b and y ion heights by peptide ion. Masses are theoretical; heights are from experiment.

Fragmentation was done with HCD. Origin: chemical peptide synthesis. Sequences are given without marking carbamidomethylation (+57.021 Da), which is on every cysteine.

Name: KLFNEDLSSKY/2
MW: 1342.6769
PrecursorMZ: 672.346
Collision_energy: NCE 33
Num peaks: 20
182.081 50 y1
242.186 38 b2
310.176 85 y2
389.255 30 b3
397.208 54 y3
474.245 7 b8^2+
484.240 47 y4
503.298 11 b4
581.809 7 b10^2+
597.324 39 y5
632.340 19 b5
712.351 24 y6
747.367 79 b6
841.394 22 y7
860.451 57 b7
947.483 59 b8
955.437 42 y8
1034.515 69 b9
1102.505 100 y9
1215.589 41 y10

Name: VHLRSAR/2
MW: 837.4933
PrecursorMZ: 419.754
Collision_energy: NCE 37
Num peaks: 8
175.119 88 y1
237.135 100 b2
301.690 7 y5^2+
333.188 30 y3
350.219 6 b3
370.220 38 y6^2+
602.373 7 y5
664.389 8 b6

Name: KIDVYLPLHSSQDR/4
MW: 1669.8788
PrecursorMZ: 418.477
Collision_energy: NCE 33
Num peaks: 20
175.119 31 y1
242.186 3 b2
290.146 4 y2
310.176 1 b5^2+
313.826 7 y8^3+
357.213 13 b3
365.167 100 y6^2+
418.204 18 y3
421.709 16 y7^2+
456.282 28 b4
470.236 59 y8^2+
505.237 20 y4
526.778 9 y9^2+
592.269 80 y5
608.309 2 y10^2+
619.345 41 b5
729.327 50 y6
732.429 1 b6
842.411 13 y7
939.464 3 y8

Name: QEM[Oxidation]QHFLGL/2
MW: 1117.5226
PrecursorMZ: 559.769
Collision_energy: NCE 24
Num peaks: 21
132.102 26 y1
189.123 100 y2
258.108 12 b2
302.207 18 y3
335.634 5 b5^2+
405.144 5 b3
409.169 39 b6^2+
431.218 8 y7^2+
449.276 8 y4
465.711 53 b7^2+
494.221 34 b8^2+
495.739 2 y8^2+
533.202 1 b4
586.335 13 y5
670.261 11 b5
714.393 6 y6
817.330 17 b6
861.429 18 y7
930.414 13 b7
987.435 5 b8
990.471 5 y8

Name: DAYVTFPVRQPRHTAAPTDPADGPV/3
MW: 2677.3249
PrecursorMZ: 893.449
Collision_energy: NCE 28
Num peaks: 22
187.071 2 b2
215.139 59 y2
272.160 17 y3
350.135 11 b3
387.187 5 y4
449.203 4 b4
555.277 17 y6
784.410 2 b13^2+
868.405 3 y9
870.452 6 b15^2+
893.440 63 b8
893.453 63 y17^2+
905.971 21 b16^2+
991.514 7 y19^2+
1005.021 9 b18^2+
1062.535 100 b19^2+
1111.061 3 b20^2+
1115.572 6 y21^2+
1146.580 19 b21^2+
1165.106 2 y22^2+
1204.093 32 b22^2+
1232.604 31 b23^2+

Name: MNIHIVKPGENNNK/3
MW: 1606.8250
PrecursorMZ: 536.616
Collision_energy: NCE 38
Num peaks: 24
147.113 29 y1
246.091 75 b2
261.156 8 y2
359.175 7 b3
375.199 9 y3
386.683 29 y7^2+
450.730 11 y8^2+
489.242 18 y4
496.234 45 b4
500.265 2 y9^2+
556.807 6 y10^2+
609.318 28 b5
617.324 4 b11^2+
618.284 9 y5
625.336 18 y11^2+
674.346 3 b12^2+
675.306 47 y6
681.878 3 y12^2+
708.386 11 b6
738.900 2 y13^2+
772.358 100 y7
900.453 20 y8
999.522 19 y9
1112.606 10 y10

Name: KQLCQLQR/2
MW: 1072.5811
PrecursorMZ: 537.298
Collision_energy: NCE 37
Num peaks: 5
175.119 100 y1
544.320 14 y4
704.351 34 y5
817.435 80 y6
945.493 63 y7

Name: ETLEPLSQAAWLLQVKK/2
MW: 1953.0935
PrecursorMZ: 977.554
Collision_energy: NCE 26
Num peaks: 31
147.113 2 y1
231.098 5 b2
275.208 9 y2
344.182 8 b3
374.276 6 y3
473.224 21 b4
502.335 9 y4
570.277 2 b5
615.419 9 y5
636.377 2 y11^2+
683.361 4 b6
692.919 1 y12^2+
728.503 8 y6
741.446 100 y13^2+
770.393 4 b7
805.967 13 y14^2+
862.509 10 y15^2+
898.452 4 b8
913.033 3 y16^2+
914.582 12 y7
985.619 11 y8
1040.526 4 b10
1056.656 13 y9
1184.715 9 y10
1226.605 2 b11
1271.747 13 y11
1339.689 2 b12
1384.831 3 y12
1452.773 1 b13
1481.884 40 y13
1679.900 1 b15

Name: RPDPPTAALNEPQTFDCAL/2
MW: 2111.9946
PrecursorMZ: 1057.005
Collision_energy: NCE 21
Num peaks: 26
254.161 11 b2
363.170 17 y3
369.188 57 b3
478.197 12 y4
625.265 12 y5
694.352 7 b13^2+
726.313 16 y6
735.378 9 b7
806.416 16 b8
818.410 14 b15^2+
875.923 31 b16^2+
919.500 23 b9
951.424 85 y8
955.939 37 b17^2+
991.457 78 b18^2+
1033.542 21 b10
1080.467 14 y9
1162.585 100 b11
1194.510 15 y10
1307.594 14 y11
1378.631 7 y12
1387.696 20 b13
1488.744 16 b14
1635.812 16 b15
1744.821 25 y16
1750.839 11 b16

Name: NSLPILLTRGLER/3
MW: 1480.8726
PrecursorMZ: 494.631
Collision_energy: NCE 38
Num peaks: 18
175.119 15 y1
202.082 12 b2
304.162 1 y2
315.166 7 b3
315.688 1 y5^2+
366.212 1 y6^2+
422.754 4 y7^2+
474.267 5 y4
479.296 19 y8^2+
535.838 16 y9^2+
584.364 100 y10^2+
630.368 1 y5
640.906 11 y11^2+
684.422 6 y12^2+
731.416 1 y6
844.500 1 y7
957.584 1 y8
1070.668 1 y9

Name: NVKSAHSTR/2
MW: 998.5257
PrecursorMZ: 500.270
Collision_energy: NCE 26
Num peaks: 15
175.119 4 y1
214.119 6 b2
276.167 1 y2
329.667 1 y6^2+
342.214 1 b3
363.199 2 y3
393.714 24 y7^2+
429.246 1 b4
443.249 5 y8^2+
500.258 100 y4
571.295 5 y5
637.342 1 b6
658.327 24 y6
786.422 19 y7
825.421 1 b8

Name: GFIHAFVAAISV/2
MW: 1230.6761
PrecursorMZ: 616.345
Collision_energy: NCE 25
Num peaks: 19
118.086 7 y1
205.118 100 y2
318.202 8 y3
386.711 1 b7^2+
389.239 1 y4
422.229 7 b8^2+
455.240 3 b4
457.748 37 b9^2+
460.277 1 y5
514.290 12 b10^2+
526.277 4 b5
557.806 23 b11^2+
559.345 1 y6
673.346 6 b6
772.414 13 b7
843.451 21 b8
914.488 95 b9
1027.572 51 b10
1114.604 3 b11

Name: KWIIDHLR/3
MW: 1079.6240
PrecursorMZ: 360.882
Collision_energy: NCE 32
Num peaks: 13
158.094 16 b2^2+
175.119 100 y1
213.135 14 y3^2+
270.648 5 y4^2+
271.178 4 b4^2+
288.203 37 y2
327.190 4 y5^2+
383.732 7 y6^2+
425.262 73 y3
428.266 8 b3
540.289 45 y4
653.373 57 y5
766.457 21 y6

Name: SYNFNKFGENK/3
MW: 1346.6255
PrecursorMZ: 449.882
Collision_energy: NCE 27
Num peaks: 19
147.113 6 y1
224.114 15 y4^2+
251.103 16 b2
261.156 18 y2
297.648 1 y5^2+
361.695 3 y6^2+
365.146 2 b3
418.717 8 y7^2+
447.220 20 y4
492.251 28 y8^2+
512.214 1 b4
549.272 100 y9^2+
594.288 26 y5
626.257 1 b5
630.804 17 y10^2+
722.383 8 y6
836.426 18 y7
958.442 1 b8
983.495 3 y8